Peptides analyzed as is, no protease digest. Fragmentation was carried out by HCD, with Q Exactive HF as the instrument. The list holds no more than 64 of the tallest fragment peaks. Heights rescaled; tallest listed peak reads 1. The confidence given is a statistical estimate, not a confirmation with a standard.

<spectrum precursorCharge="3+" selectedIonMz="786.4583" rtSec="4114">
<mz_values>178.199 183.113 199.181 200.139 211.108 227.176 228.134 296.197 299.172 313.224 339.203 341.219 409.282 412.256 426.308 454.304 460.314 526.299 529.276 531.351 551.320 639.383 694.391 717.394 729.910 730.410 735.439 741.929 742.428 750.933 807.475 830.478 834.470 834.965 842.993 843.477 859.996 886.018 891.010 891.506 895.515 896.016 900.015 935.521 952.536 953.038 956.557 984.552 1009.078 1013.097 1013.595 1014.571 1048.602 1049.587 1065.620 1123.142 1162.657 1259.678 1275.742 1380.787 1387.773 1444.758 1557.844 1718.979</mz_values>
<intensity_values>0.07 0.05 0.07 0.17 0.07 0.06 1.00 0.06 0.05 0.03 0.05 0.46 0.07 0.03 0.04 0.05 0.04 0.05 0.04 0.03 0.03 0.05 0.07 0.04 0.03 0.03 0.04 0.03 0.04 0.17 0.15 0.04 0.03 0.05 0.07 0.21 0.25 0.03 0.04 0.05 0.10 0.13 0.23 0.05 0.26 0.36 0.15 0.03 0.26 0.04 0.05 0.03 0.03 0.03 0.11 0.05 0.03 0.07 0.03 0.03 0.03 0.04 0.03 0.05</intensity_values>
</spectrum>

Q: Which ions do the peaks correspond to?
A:
199.181 → int(II-CO)
200.139 → a2
211.108 → b2-NH3
227.176 → int(II)
228.134 → b2
299.172 → int(INA)
313.224 → a3
339.203 → int(PLQ)
341.219 → b3
412.256 → int(IINA)
426.308 → a4
454.304 → b4
460.314 → y4
531.351 → y5
551.320 → b5-NH3
639.383 → b6
735.439 → y7
859.996 → y16++
895.515 → y17++
896.016 → y17++ 13C
935.521 → y9
952.536 → y18++
953.038 → y18++ 13C
1009.078 → y19++
1048.602 → y10
1065.620 → y20++
1380.787 → y13
1718.979 → y16

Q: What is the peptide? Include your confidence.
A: INIINAPLQGFKIAEGFAKIIS
Match confidence: firm
Other possibilities: n/a

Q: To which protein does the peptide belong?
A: Uncharacterized protein (LOC112291799, A0A2K1JIX3), residues 223 to 244.

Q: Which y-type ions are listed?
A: y4, y5, y7, y9, y10, y13, y16, y17, y18, y19 and y20.

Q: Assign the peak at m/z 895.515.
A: Identity of m/z 895.515: y17++ - the last 17 residues (APLQGFKIAEGFAKIIS), charge 2+.

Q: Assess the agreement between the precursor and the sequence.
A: The calculated m/z comes out at 786.4579, for an error of +0.5 ppm.